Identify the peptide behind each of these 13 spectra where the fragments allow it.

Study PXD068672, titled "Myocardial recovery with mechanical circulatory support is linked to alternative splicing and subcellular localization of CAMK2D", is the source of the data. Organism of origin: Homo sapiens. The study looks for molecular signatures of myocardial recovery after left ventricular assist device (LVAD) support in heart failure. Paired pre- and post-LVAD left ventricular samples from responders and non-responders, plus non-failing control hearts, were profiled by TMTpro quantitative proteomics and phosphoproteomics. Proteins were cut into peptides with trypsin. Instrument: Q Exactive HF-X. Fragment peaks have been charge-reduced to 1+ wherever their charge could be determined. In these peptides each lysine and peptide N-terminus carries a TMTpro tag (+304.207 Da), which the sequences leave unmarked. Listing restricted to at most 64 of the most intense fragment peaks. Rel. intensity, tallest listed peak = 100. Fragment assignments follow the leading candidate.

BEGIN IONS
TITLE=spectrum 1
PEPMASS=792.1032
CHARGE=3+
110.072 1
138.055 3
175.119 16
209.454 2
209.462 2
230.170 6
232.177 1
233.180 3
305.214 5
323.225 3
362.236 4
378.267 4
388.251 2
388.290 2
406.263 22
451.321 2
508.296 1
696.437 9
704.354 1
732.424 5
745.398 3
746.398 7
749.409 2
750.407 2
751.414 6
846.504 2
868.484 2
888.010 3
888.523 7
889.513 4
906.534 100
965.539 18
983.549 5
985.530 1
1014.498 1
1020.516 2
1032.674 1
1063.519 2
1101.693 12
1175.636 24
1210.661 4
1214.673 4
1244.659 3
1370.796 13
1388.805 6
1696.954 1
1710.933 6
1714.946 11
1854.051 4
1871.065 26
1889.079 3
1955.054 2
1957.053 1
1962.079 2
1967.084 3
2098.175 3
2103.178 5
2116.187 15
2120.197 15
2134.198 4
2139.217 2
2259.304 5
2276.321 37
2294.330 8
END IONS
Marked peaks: 175.119 (y1), 906.534 (y5), 1175.636 (y8), 406.263 (b1), 1032.674 (b4), 888.523 (y5-H2O), 889.513 (y5-NH3), 1244.659 (y9-H3PO4), 1871.065 (y12-H3PO4), 1101.693 (b5-H3PO4), 1370.796 (b8-H3PO4), 378.267 (a1), 732.424 (internal DPSK), 305.214 (tag ion)
Top candidate: TPPKS(+79.97)PGDPSKDR
Confidence: highly likely, 90%
Precursor mass error: +0.1 ppm
Bond coverage: 5 of 12

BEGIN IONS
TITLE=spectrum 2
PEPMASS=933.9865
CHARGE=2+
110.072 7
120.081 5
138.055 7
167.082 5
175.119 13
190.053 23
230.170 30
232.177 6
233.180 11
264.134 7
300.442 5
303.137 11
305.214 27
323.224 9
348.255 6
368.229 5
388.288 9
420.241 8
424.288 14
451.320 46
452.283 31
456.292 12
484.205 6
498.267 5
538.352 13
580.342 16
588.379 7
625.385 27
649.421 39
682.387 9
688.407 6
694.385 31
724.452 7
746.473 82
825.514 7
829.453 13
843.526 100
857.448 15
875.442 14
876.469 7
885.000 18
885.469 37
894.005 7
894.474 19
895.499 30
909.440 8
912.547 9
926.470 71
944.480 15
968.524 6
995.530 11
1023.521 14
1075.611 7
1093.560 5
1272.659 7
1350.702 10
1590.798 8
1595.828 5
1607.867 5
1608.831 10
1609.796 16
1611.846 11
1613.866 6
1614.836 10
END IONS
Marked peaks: 451.320 (y1), 649.421 (y3), 746.473 (y4), 843.526 (y5), 452.283 (b1), 580.342 (b2), 694.385 (b3), 857.448 (b4), 825.514 (y5-H2O), 912.547 (y6-H3PO4), 1075.611 (y7-H3PO4), 926.470 (b5-H3PO4), 1023.521 (b6-H3PO4), 424.288 (a1), 829.453 (a4), 885.000 (prec-H3PO4^2), 120.081 (immonium F), 305.214 (tag ion)
Top candidate: FQNYS(+79.97)PPPTK
Confidence: almost certain, 99%
Precursor mass error: +0.6 ppm
Bond coverage: 8 of 9

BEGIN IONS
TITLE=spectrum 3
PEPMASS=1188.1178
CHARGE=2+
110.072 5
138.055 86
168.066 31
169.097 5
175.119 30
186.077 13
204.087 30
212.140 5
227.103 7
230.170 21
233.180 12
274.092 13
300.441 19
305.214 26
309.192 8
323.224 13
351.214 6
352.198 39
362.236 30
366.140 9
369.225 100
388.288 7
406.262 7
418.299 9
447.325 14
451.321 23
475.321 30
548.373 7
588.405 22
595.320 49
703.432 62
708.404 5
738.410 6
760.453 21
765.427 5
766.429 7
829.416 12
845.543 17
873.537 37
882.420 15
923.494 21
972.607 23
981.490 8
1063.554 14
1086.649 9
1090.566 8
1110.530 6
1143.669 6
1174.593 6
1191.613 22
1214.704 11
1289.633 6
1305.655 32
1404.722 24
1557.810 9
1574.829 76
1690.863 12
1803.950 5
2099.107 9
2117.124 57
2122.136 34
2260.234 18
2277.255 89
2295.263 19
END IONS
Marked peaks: 175.119 (y1), 369.225 (y3), 595.320 (y5), 708.404 (y6), 765.427 (y7), 923.494 (y9), 362.236 (b1), 475.321 (b2), 588.405 (b3), 703.432 (b4), 760.453 (b5), 873.537 (b6), 972.607 (b7), 1086.649 (b8), 1143.669 (b9), 1214.704 (b10), 351.214 (y3-H2O), 352.198 (y3-NH3), 1063.554 (y11-H3PO4), 1191.613 (y13-H3PO4), 1305.655 (y14-H3PO4), 1404.722 (y15-H3PO4), 1574.829 (y17-H3PO4), 447.325 (a2), 845.543 (a6), 227.103 (internal PE), 305.214 (tag ion)
Top candidate: GLLDGLVNGAAS(+79.97)SAGIPEPPR
Confidence: highly likely, 95%
Precursor mass error: -0.3 ppm
Bond coverage: 16 of 20

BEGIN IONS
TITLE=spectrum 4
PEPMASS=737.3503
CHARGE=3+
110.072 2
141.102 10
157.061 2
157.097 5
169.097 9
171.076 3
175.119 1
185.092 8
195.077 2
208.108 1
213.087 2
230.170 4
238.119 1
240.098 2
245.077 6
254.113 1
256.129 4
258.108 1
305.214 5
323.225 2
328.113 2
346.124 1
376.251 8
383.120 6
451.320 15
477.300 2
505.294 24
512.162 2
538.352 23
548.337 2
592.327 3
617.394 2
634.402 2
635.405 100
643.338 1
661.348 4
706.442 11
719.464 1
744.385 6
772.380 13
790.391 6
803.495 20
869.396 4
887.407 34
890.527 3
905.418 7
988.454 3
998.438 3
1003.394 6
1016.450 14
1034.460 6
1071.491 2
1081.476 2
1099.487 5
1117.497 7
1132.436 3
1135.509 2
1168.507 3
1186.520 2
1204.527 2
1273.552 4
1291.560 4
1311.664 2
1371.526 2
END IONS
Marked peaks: 451.320 (y1), 538.352 (y2), 635.405 (y3), 706.442 (y4), 803.495 (y5), 890.527 (y6), 376.251 (b1), 505.294 (b2), 592.327 (b3), 1003.394 (b6), 1132.436 (b7), 617.394 (y3-H2O), 661.348 (b4-H3PO4), 790.391 (b5-H3PO4), 905.418 (b6-H3PO4), 1034.460 (b7-H3PO4), 1135.509 (b8-H3PO4), 477.300 (a2), 141.102 (internal PA-CO), 157.097 (internal SP-CO), 169.097 (internal PA), 185.092 (internal SP), 238.119 (internal SPA-H2O), 245.077 (internal ED), 256.129 (internal SPA), 328.113 (internal DET-H2O), 346.124 (internal DET), 305.214 (tag ion)
Top candidate: AESS(+79.97)EDETSSPAPSK
Confidence: almost certain, 98%
Precursor mass error: +0.3 ppm
Bond coverage: 11 of 14

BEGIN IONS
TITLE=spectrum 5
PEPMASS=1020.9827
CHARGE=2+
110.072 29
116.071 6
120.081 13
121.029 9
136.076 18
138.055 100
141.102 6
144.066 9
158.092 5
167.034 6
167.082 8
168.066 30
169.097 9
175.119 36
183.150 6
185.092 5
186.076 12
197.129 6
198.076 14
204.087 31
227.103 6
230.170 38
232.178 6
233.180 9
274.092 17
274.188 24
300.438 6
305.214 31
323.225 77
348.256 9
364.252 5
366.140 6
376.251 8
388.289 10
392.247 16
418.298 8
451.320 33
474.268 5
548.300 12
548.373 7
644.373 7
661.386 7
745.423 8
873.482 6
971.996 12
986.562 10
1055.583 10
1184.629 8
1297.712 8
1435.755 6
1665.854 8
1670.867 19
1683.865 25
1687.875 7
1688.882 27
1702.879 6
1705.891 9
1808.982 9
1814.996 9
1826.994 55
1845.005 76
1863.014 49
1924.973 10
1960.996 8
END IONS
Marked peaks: 175.119 (y1), 274.188 (y2), 474.268 (y4), 644.373 (y6), 745.423 (y7), 873.482 (y8), 986.562 (y9), 392.247 (b1), 158.092 (y1-NH3), 1055.583 (y10-H3PO4), 1184.629 (y11-H3PO4), 1297.712 (y12-H3PO4), 548.300 (b3-H3PO4), 661.386 (b4-H3PO4), 364.252 (a1), 971.996 (prec-H3PO4^2), 305.214 (tag ion)
Top candidate: SSS(+79.97)LES(+79.97)LQTAVAEVR
Confidence: about even, 60%
Other candidates: SS(+79.97)SLES(+79.97)LQTAVAEVR (less likely, 35%)
Same sequence; the site is what is uncertain.

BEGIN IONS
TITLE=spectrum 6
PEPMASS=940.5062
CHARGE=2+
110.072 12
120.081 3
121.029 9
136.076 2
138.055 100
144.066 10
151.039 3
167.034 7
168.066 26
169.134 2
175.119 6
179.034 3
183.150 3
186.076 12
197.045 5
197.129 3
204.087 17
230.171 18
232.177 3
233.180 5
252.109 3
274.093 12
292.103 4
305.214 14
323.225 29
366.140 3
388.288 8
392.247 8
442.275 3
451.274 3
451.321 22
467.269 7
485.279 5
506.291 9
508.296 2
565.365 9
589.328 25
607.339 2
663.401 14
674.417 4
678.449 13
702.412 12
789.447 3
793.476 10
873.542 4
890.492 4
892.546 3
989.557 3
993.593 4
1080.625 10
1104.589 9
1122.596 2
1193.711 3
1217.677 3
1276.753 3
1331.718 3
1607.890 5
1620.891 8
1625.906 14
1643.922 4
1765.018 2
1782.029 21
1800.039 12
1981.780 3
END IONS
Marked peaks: 451.321 (y1), 565.365 (y2), 678.449 (y3), 793.476 (y4), 892.546 (y5), 993.593 (y6), 1080.625 (y7), 1193.711 (y8), 392.247 (b1), 506.291 (b2), 1276.753 (y9-H3PO4), 589.328 (b3-H3PO4), 702.412 (b4-H3PO4), 789.447 (b5-H3PO4), 890.492 (b6-H3PO4), 989.557 (b7-H3PO4), 1104.589 (b8-H3PO4), 1217.677 (b9-H3PO4), 1331.718 (b10-H3PO4), 305.214 (tag ion)
Top candidate: SNT(+79.97)ISTVDLNK
Confidence: almost certain, 98%
Precursor mass error: +1.6 ppm
Bond coverage: 10 of 10

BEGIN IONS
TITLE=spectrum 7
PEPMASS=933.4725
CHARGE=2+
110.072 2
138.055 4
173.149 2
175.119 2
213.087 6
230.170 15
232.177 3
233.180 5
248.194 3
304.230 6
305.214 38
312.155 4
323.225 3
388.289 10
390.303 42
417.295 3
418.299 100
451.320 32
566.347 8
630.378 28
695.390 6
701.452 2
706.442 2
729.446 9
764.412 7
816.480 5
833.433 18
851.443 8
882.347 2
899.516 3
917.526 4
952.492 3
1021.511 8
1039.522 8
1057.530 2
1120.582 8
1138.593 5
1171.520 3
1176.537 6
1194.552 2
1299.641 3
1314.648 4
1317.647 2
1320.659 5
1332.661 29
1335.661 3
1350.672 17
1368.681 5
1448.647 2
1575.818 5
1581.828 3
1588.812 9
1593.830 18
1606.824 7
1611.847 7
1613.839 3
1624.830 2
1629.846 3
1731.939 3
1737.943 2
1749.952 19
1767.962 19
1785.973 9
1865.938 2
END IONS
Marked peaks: 451.320 (y1), 566.347 (y2), 695.390 (y3), 1448.647 (y10), 418.299 (b1), 630.378 (b3), 729.446 (b4), 816.480 (b5), 917.526 (b6), 764.412 (y4-H3PO4), 851.443 (y5-H3PO4), 952.492 (y6-H3PO4), 1039.522 (y7-H3PO4), 1138.593 (y8-H3PO4), 1350.672 (y10-H3PO4), 899.516 (b6-H2O), 1317.647 (b10-H3PO4), 390.303 (a1), 701.452 (a4), 1865.938 (prec), 213.087 (internal PD), 312.155 (internal PDV), 305.214 (tag ion)
Top candidate: LPDVSTSS(+79.97)EDK
Confidence: highly likely, 90%
Other candidates: LPDVSTS(+79.97)SEDK (less likely, 10%)
Same sequence; the site is what is uncertain.
Precursor mass error: -0.6 ppm
Bond coverage: 8 of 10

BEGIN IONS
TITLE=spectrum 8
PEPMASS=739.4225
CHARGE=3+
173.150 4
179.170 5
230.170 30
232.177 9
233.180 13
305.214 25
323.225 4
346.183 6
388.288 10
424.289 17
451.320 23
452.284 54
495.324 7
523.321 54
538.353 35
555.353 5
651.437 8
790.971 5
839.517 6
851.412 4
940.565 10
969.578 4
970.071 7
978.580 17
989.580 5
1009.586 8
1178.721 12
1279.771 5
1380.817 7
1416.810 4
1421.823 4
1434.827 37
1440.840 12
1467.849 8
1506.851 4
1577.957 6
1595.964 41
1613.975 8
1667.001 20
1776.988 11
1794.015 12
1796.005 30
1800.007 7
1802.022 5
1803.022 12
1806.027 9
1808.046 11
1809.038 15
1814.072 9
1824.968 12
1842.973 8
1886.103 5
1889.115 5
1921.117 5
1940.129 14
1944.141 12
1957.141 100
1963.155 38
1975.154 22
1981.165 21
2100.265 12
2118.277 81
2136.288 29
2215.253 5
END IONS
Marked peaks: 451.320 (y1), 538.353 (y2), 651.437 (y3), 839.517 (y5), 940.565 (y6), 452.284 (b1), 523.321 (b2), 555.353 (b5^2), 1009.586 (y7-H3PO4), 1595.964 (y10-H3PO4), 1667.001 (y11-H3PO4), 1178.721 (b6-H3PO4), 1279.771 (b7-H3PO4), 1380.817 (b8-H3PO4), 1467.849 (b9-H3PO4), 790.971 (b10-H3PO4^2), 424.289 (a1), 495.324 (a2), 305.214 (tag ion)
Top candidate: FAPGKS(+79.97)TTSISK
Confidence: highly likely, 95%
Precursor mass error: +1.0 ppm
Bond coverage: 8 of 11

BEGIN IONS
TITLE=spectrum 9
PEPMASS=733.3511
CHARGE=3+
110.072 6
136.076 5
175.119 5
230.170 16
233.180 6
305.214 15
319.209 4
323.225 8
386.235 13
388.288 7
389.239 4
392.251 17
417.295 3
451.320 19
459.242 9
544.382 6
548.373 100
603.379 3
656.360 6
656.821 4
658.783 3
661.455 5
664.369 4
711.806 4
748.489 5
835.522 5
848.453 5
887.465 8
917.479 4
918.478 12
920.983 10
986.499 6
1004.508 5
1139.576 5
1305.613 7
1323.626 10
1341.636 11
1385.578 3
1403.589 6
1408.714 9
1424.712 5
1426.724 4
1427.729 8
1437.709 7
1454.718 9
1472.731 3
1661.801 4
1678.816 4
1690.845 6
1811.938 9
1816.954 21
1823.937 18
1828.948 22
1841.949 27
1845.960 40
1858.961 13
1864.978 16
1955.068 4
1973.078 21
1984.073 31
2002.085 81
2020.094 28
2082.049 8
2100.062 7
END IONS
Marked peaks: 451.320 (y1), 548.373 (y2), 661.455 (y3), 748.489 (y4), 835.522 (y5), 392.251 (b1), 848.453 (b6-H3PO4), 136.076 (immonium Y), 305.214 (tag ion)
Top candidate: SS(+79.97)SSRGS(+79.97)SYSSIPK
Confidence: less likely, 10%
Other candidates: SS(+79.97)SSRGSS(+79.97)YSSIPK (less likely, 10%); SSS(+79.97)SRGS(+79.97)SYSSIPK (less likely, 10%); SSS(+79.97)SRGSS(+79.97)YSSIPK (less likely, 10%)
Same sequence; the site is what is uncertain.

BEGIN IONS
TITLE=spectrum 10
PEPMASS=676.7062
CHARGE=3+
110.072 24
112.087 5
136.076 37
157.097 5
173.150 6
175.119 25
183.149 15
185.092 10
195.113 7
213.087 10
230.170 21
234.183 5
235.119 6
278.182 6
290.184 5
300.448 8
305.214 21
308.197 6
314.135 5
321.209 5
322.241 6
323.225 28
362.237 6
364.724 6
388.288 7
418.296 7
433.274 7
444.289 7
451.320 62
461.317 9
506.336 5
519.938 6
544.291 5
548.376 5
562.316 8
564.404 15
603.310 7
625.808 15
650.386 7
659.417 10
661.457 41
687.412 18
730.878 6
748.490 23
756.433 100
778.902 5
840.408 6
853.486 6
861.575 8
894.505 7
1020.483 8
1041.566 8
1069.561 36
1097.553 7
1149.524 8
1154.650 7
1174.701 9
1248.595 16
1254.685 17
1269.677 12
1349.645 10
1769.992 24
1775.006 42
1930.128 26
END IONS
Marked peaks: 451.320 (y1), 564.404 (y2), 661.457 (y3), 748.490 (y4), 861.575 (y5), 1174.701 (y8), 461.317 (b1), 687.412 (b3), 756.433 (b4-H3PO4), 853.486 (b5-H3PO4), 1020.483 (b6-H2O), 1069.561 (b7-H3PO4), 1149.524 (b7-H2O), 1269.677 (b9-H3PO4), 1349.645 (b9-H2O), 659.417 (a3), 157.097 (internal PS-CO), 185.092 (internal PS), 314.135 (internal PSE), 112.087 (immonium R-NH3), 305.214 (tag ion)
Top candidate: RPES(+79.97)PSEISPIK
Confidence: almost certain, 99%
Precursor mass error: +0.9 ppm
Bond coverage: 8 of 11

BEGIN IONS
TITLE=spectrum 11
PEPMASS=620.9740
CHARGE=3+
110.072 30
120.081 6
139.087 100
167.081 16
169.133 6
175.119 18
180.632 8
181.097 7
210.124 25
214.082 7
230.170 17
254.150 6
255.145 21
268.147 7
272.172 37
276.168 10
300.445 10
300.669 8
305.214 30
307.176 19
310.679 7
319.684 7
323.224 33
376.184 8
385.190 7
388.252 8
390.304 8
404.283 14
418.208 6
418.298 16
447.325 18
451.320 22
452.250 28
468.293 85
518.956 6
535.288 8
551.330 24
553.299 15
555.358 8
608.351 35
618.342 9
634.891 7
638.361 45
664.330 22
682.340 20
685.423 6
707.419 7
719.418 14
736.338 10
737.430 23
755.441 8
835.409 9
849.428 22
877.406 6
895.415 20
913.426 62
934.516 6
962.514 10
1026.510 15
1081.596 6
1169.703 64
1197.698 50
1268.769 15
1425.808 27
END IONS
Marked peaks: 175.119 (y1), 272.172 (y2), 468.293 (y4), 736.338 (y6), 835.409 (y7), 418.208 (y7^2), 452.250 (b1), 553.299 (b2), 682.340 (b3), 913.426 (b6), 1026.510 (b7), 255.145 (y2-NH3), 551.330 (y5-H3PO4), 276.168 (y5-H3PO4^2), 638.361 (y6-H3PO4), 319.684 (y6-H3PO4^2), 737.430 (y7-H3PO4), 1081.596 (y11-H3PO4), 535.288 (b2-H2O), 618.342 (b3-CH4SO), 664.330 (b3-H2O), 849.428 (b6-CH4SO), 895.415 (b6-H2O), 962.514 (b7-CH4SO), 305.214 (tag ion)
Top candidate: M(+15.99)TESSGLVST(+79.97)PVPR
Confidence: almost certain, 99%
Precursor mass error: -1.2 ppm
Bond coverage: 9 of 13

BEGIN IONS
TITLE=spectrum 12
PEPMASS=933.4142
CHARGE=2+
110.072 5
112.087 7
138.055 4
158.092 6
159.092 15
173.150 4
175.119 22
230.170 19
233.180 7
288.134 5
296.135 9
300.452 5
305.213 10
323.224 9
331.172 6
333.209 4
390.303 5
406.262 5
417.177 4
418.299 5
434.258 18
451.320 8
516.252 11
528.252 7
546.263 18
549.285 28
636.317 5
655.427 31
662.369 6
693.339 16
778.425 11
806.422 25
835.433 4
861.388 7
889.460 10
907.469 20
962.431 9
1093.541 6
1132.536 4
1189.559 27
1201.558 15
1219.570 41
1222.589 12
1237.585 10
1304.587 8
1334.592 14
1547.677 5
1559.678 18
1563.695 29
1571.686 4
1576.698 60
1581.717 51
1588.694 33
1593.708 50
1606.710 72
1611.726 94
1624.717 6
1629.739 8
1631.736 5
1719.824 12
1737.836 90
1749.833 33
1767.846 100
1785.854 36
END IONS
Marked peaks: 175.119 (y1), 434.258 (b1), 549.285 (b2), 636.317 (b3), 693.339 (b4), 806.422 (b5), 907.469 (b6), 1093.541 (b7), 1222.589 (b8), 158.092 (y1-NH3), 331.172 (y3-H3PO4), 546.263 (y5-H3PO4), 861.388 (y7-H3PO4), 962.431 (y8-H3PO4), 1132.536 (y10-H3PO4), 1219.570 (y11-H3PO4), 1334.592 (y12-H3PO4), 889.460 (b6-H2O), 406.262 (a1), 778.425 (a5), 417.177 (internal TWE), 112.087 (immonium R-NH3), 159.092 (immonium W), 305.213 (tag ion)
Top candidate: EDSGITWETNSS(+79.97)R
Confidence: about even, 55%
Other candidates: EDSGITWETNS(+79.97)SR (about even, 40%)
Same sequence; the site is what is uncertain.

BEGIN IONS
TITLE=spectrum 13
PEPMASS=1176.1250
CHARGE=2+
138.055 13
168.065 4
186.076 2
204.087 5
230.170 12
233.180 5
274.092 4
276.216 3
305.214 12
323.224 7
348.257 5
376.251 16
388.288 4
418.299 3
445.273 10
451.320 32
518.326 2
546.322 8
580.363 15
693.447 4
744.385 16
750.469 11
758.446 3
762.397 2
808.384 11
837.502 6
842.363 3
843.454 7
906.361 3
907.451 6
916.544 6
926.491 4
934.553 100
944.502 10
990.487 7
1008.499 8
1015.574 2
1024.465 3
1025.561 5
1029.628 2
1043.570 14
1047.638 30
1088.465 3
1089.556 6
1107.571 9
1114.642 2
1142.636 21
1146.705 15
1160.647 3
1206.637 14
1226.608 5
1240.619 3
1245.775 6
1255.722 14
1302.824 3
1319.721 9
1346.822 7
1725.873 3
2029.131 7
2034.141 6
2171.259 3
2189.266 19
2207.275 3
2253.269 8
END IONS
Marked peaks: 451.320 (y1), 580.363 (y2), 693.447 (y3), 750.469 (y4), 837.502 (y5), 934.553 (y6), 1047.638 (y7), 1146.705 (y8), 1245.775 (y9), 1346.822 (y10), 376.251 (b1), 906.361 (b5), 916.544 (y6-H2O), 1029.628 (y7-H2O), 445.273 (b2-H3PO4), 546.322 (b3-H3PO4), 808.384 (b5-H3PO4), 842.363 (b5-CH4SO), 907.451 (b6-H3PO4), 1008.499 (b7-H3PO4), 1088.465 (b7-H2O), 1107.571 (b8-H3PO4), 1206.637 (b9-H3PO4), 1240.619 (b9-CH4SO), 1319.721 (b10-H3PO4), 348.257 (a1), 305.214 (tag ion)
Top candidate: AS(+79.97)TM(+15.99)DVTVVLPSGLEK
Confidence: highly likely, 85%
Other candidates: AST(+79.97)M(+15.99)DVTVVLPSGLEK (less likely, 15%)
Same sequence; the site is what is uncertain.
Precursor mass error: +0.1 ppm
Bond coverage: 12 of 15